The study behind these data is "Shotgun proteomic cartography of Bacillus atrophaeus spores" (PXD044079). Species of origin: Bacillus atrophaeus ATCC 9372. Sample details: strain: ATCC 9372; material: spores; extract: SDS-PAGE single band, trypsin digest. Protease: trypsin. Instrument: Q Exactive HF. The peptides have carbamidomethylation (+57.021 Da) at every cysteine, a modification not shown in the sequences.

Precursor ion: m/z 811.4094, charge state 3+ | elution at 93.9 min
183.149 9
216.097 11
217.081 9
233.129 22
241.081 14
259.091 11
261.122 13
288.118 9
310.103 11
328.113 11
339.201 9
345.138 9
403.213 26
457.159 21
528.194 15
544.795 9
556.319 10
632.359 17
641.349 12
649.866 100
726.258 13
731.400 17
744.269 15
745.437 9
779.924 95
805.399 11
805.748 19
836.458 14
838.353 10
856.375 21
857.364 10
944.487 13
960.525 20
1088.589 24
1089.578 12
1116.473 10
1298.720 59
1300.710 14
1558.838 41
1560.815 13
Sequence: QSEEADTLPYPLQNTLTKPMR - 99%
Molecular formula: C105H170N28O36S
Precursor error: +0.4 ppm
Bonds covered: 11 of 20
Taxon: Bacillus atrophaeus
Precursor neutral mass: 2431.206 Da
Explained peaks: 403.213 is y3, 632.359 is y5, 745.437 is y6, 960.525 is y8, 1088.589 is y9, 544.795 is y9²⁺, 1298.720 is y11, 649.866 is y11²⁺, 731.400 is y12²⁺, 1558.838 is y13, 779.924 is y13²⁺, 836.458 is y14²⁺, 216.097 is b2, 345.138 is b3, 641.349 is y11-NH3²⁺, 328.113 is b3-NH3, 457.159 is b4-NH3, 528.194 is b5-NH3, 744.269 is b7-NH3, 856.375 is b8-H2O, 1116.473 is b10-H2O, 805.399 is parent-H2O³⁺, 217.081 is int SE, 233.129 is int PY-CO, 241.081 is int EE-H2O, 259.091 is int EE, 261.122 is int PY, 288.118 is int ADT, 339.201 is int PLQ